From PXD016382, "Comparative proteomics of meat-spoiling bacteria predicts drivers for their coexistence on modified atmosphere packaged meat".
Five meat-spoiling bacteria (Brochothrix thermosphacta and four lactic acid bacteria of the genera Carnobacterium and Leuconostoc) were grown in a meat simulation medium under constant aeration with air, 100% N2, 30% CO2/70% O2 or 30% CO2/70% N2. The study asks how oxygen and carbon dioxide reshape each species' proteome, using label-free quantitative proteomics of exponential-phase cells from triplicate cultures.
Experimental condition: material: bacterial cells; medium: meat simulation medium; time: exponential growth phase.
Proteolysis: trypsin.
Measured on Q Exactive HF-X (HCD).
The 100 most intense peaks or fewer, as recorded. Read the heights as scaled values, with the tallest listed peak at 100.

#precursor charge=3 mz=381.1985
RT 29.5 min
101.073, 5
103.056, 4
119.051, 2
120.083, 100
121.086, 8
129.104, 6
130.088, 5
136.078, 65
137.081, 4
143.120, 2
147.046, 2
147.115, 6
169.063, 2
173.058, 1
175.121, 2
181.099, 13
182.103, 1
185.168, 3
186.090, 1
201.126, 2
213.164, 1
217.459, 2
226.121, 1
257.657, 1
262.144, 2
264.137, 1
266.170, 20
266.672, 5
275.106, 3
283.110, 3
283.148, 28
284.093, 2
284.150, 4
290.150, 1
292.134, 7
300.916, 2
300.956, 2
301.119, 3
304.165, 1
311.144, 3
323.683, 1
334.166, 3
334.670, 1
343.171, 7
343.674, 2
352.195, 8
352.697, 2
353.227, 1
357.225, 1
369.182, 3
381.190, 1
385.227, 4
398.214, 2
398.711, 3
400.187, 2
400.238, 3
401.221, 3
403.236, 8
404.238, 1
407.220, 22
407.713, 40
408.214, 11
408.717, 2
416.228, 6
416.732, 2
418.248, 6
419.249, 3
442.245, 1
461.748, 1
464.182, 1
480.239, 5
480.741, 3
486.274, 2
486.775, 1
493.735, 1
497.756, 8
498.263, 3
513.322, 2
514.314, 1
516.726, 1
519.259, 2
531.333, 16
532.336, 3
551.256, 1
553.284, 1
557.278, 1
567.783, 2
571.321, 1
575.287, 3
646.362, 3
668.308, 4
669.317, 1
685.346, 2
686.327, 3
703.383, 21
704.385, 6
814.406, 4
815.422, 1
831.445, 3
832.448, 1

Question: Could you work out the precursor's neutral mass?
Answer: 1140.574 Da; that is (m/z − 1.00728) times 3.

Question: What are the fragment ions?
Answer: 147.115 is y1 +K | 262.144 is y2 +D | 418.248 is y3 +R | 531.333 is y4 +I | 266.170 is y4(2+) | 646.362 is y5 +D | 323.683 is y5(2+) | 703.383 is y6 +G | 352.195 is y6(2+) | 831.445 is y7 +Q | 416.228 is y7(2+) | 497.756 is y8(2+) +Y | 311.144 is b2 +FY | 129.104 is y1-H2O | 130.088 is y1-NH3 | 400.238 is y3-H2O | 401.221 is y3-NH3 | 513.322 is y4-H2O | 257.657 is y4-NH3(2+) | 407.220 is y7-H2O(2+) | 407.713 is y7-NH3(2+) | 283.148 is a2 | 173.058 is GD internal | 186.090 is QG internal | 264.137 is YQ-CO internal | 292.134 is YQ internal | 301.119 is QGD internal | 385.227 is DIR internal | 442.245 is GDIR internal | 464.182 is YQGD internal | 101.073 is imm(Q) | 120.083 is imm(F) | 136.078 is imm(Y) | 121.086 is imm(F) 13C | 137.081 is imm(Y) 13C | 266.672 is y4(2+) 13C | 284.150 is a2 13C | 352.697 is y6(2+) 13C | 408.214 is y7-NH3(2+) 13C | 408.717 is y7-NH3(2+) 13C2 | 416.732 is y7(2+) 13C | 419.249 is y3 13C | 532.336 is y4 13C | 704.385 is y6 13C | 832.448 is y7 13C

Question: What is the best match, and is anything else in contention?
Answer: FYQGDIRDK (0.99)